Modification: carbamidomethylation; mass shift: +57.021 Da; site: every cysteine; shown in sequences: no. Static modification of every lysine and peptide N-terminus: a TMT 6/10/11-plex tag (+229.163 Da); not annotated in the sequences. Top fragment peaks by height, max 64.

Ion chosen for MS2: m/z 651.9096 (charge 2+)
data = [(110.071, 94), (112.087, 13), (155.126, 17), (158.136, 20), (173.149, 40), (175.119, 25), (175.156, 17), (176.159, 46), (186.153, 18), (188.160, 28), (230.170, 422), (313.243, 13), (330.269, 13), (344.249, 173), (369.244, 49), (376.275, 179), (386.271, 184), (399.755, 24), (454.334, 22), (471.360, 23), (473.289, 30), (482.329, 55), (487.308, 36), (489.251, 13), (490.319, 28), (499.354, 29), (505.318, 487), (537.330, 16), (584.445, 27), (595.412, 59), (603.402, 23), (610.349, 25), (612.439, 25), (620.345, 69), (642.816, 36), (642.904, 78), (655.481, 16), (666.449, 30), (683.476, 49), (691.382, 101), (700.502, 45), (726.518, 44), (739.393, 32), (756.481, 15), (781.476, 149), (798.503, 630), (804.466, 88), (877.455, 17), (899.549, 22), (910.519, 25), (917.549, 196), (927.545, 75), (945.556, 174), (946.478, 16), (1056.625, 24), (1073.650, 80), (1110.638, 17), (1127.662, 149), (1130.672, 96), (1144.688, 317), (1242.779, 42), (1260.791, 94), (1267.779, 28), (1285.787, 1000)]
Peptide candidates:
1) RLIADEK 99%
PTMs: only the fixed ones
Theoretical neutral mass: 1301.8073 Da
Precursor error: -2.0 ppm
Explained intensity: 51%
Cleavages seen: 6 of 6
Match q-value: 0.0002
From protein: Polyribonucleotide nucleotidyltransferase (pnp, Q99UJ8)
Species: Staphylococcus aureus
Observed mass: 1301.805 Da
Annotated peaks: 376.275 y1+ | 505.318 y2+ | 620.345 y3+ | 691.382 y4+ | 804.466 y5+ | 917.549 y6+ | 386.271 b1+ | 499.354 b2+ | 612.439 b3+ | 683.476 b4+ | 798.503 b5+ | 399.755 b5++ | 927.545 b6+ | 487.308 y2-H2O+ | 482.329 b2-NH3+ | 595.412 b3-NH3+ | 666.449 b4-NH3+ | 781.476 b5-NH3+ | 910.519 b6-NH3+ | 471.360 a2+ | 584.445 a3+ | 655.481 a4+ | 899.549 a6+ | 642.904 precursor-H2O++ | 112.087 Imm-R-NH3 | 230.170 intact tag

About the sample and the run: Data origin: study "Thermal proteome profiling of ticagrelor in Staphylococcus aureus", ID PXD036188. Derived from Staphylococcus aureus. Recorded for this sample: tmt mix: ticagrelor doses and temperatures (2D thermal proteome profiling). Digestion enzyme: trypsin. MS instrument: Q Exactive.